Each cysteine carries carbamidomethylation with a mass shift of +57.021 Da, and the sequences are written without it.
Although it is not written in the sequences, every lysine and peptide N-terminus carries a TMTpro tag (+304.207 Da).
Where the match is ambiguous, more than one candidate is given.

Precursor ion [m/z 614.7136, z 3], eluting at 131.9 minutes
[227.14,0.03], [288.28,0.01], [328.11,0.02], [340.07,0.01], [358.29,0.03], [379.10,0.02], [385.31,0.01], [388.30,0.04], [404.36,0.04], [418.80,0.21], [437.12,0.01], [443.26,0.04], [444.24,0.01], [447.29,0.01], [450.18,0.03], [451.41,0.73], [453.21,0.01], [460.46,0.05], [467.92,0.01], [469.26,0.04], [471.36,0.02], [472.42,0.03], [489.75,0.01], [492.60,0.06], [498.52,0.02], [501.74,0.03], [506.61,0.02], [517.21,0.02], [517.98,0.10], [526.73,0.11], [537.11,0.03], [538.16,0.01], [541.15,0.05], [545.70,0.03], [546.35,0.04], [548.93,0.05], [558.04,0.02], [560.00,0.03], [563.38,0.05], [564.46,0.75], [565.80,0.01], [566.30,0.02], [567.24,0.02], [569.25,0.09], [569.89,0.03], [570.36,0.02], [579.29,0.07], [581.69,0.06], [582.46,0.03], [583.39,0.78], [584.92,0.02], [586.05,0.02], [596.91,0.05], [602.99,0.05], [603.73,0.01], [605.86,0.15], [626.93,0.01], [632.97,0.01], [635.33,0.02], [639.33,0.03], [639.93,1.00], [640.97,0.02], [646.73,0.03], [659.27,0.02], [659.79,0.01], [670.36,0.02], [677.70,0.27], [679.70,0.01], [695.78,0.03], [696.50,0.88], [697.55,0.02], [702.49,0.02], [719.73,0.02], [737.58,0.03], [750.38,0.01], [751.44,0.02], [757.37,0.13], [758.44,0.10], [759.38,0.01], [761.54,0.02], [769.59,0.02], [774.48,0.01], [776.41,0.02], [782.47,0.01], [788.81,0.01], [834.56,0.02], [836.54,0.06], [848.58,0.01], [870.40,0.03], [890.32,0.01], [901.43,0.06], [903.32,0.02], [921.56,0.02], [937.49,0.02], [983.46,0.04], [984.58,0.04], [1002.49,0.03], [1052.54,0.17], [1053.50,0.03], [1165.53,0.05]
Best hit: VFDAVTDIIIK
Est. probability: 99%
Could also be: none in contention
PTMs: only the fixed ones; Molecular formula: C74[13C]14H146N14[15N]4O23; Monoisotopic mass: 1841.1159 Da; Share of listed intensity explained: 68%; Bond coverage: 9 of 10; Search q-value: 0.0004; Measured neutral mass: 1841.119 Da; Cleavage: one end was not made by the enzyme; Stretches of unproven order: D3-A4
Peak identities:
mz,ion
404.36,b1
418.80,b5^2
451.41,y1
469.26,b6^2
517.98,b7-H2O^2
526.73,b7^2
564.46,y2
583.39,b8^2
639.93,b9^2
646.73,y9^2
677.70,y3
696.50,b10^2
737.58,b4
836.54,b5
1052.54,b7
1053.50,b7 13C

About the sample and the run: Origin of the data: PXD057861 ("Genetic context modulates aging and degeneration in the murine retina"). Organism(s): Mus musculus. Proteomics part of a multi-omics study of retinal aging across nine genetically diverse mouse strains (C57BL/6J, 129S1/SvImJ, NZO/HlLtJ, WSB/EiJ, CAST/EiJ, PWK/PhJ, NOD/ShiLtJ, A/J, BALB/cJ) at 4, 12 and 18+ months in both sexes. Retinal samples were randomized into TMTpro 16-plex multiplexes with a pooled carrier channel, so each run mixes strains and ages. Recorded for this sample: material: retina; mixed conditions: nine mouse strains at 4, 12 and 18 months, both sexes, plus pooled carrier channel. Protease used: trypsin. Mass spectrometer: Orbitrap Eclipse. Fragmentation method: CID. Fragment masses are of low resolution, good to about 0.5 m/z.